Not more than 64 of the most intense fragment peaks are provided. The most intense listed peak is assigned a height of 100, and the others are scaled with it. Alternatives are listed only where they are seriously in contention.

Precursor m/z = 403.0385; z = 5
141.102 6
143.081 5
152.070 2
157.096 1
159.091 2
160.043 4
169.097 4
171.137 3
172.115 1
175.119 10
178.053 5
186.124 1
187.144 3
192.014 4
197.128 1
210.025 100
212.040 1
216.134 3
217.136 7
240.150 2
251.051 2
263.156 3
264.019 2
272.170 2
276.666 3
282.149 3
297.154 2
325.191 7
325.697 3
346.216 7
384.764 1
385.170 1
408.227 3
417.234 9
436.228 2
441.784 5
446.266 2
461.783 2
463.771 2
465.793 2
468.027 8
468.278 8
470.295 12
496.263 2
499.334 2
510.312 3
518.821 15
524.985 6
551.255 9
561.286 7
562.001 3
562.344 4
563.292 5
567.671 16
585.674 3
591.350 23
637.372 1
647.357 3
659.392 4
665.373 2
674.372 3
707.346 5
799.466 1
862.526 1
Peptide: AAPAQVRPPSPGNIRPVKR (99%)
Formula: C88H151N31O23 | Calculated monoisotopic mass: 2010.1599 Da | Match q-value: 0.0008 | Residues the ladder does not order: V6-R7, P8-S10, I14-R15, P16-K18
Peak labels:
141.102 6 none
143.081 5 b2
152.070 2 none
157.096 1 none
159.091 2 none
160.043 4 none
169.097 4 none
171.137 3 none
172.115 1 none
175.119 10 y1
178.053 5 none
186.124 1 none
187.144 3 none
192.014 4 none
197.128 1 none
210.025 100 none
212.040 1 none
216.134 3 none
217.136 7 none
240.150 2 none
251.051 2 none
263.156 3 none
264.019 2 none
272.170 2 none
276.666 3 none
282.149 3 none
297.154 2 internal PAQ
325.191 7 none
325.697 3 none
346.216 7 y9^3
384.764 1 y6^2
385.170 1 none
408.227 3 none
417.234 9 none
436.228 2 none
441.784 5 y7^2
446.266 2 none
461.783 2 y8-17^2
463.771 2 none
465.793 2 none
468.027 8 none
468.278 8 none
470.295 12 y8^2
496.263 2 none
499.334 2 y4
510.312 3 y9-17^2
518.821 15 y9^2
524.985 6 y14^3
551.255 9 none
561.286 7 none
562.001 3 none
562.344 4 none
563.292 5 none
567.671 16 y15^3
585.674 3 none
591.350 23 y16^3
637.372 1 none
647.357 3 none
659.392 4 y12^2
665.373 2 none
674.372 3 none
707.346 5 none
799.466 1 none
862.526 1 none

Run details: The study's record names Homo sapiens and Mus musculus. Enzyme used for proteolysis: trypsin. Instrument used: Q Exactive.